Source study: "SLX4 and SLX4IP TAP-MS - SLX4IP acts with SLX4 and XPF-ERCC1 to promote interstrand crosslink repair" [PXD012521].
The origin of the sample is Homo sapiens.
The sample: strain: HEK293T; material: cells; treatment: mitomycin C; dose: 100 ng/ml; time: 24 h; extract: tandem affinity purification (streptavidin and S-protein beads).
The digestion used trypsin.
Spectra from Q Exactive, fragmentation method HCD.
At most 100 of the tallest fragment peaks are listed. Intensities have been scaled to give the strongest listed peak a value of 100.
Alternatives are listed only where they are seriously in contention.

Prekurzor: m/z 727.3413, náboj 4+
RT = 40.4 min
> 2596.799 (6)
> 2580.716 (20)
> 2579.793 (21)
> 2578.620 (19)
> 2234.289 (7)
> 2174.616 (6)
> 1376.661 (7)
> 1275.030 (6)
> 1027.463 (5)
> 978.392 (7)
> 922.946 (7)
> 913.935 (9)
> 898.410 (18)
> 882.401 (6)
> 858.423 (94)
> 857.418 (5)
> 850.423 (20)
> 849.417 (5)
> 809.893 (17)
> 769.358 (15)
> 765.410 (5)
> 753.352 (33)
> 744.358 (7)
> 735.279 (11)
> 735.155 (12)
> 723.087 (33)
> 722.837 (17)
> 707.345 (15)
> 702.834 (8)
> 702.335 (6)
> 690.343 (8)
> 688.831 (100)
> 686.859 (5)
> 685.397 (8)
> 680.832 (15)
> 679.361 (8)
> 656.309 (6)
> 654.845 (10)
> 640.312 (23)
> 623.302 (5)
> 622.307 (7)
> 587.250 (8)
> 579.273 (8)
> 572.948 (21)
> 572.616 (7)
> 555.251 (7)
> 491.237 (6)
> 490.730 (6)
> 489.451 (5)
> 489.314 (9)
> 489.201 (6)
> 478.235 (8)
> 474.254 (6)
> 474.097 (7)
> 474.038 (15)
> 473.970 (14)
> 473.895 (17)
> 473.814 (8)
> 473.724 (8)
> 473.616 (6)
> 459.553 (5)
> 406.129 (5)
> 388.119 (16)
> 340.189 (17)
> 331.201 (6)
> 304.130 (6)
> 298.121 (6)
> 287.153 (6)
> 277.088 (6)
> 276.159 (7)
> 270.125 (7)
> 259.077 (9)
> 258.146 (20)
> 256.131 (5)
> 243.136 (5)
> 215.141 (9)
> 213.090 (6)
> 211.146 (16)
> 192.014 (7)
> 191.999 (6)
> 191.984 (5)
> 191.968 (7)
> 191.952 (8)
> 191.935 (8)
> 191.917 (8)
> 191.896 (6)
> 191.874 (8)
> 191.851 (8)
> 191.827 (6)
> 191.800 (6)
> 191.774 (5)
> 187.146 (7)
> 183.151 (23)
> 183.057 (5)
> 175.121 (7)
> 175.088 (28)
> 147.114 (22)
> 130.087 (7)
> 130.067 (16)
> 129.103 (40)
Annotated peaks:
147.114 → y1 +K
276.159 → y2 +E
478.235 → y3 +W[+15.9949]
579.273 → y4 +T
1376.661 → y12
688.831 → y12(2+)
459.553 → y12(3+)
753.352 → y13(2+) +E
809.893 → y14(2+) +L
858.423 → y15(2+) +P
572.616 → y15(3+)
922.946 → y16(2+) +E
129.103 → y1-18
130.087 → y1-17
258.146 → y2-18
130.067 → y2-17(2+)
744.358 → y13-18(2+)
849.417 → y15-18(2+)
913.935 → y16-18(2+)
298.121 → b2-17
640.312 → b5-17
769.358 → b6-17
898.410 → b7-17
587.250 → b9-18(2+)
287.153 → a2
722.837 → prec-18(4+)
723.087 → prec-17(4+)
183.151 → internal PL-28
211.146 → internal PL
215.141 → internal LE-28
243.136 → internal LE
259.077 → internal EM[+15.9949]-18
277.088 → internal EM[+15.9949]
304.130 → internal TW[+15.9949]
340.189 → internal EPL
388.119 → internal EEM[+15.9949]-18
406.129 → internal EEM[+15.9949]
Best hit: QWDKVEEM[+15.9949]EPLEPGRDEAATTW[+15.9949]EK
ID confidence: less likely, 20%
Also possible: QWDKVEEM[+15.9949]EPLEP[+15.9949]GRDEAATTWEK (less likely, 15%)
Too few site-determining ions to place the modification firmly.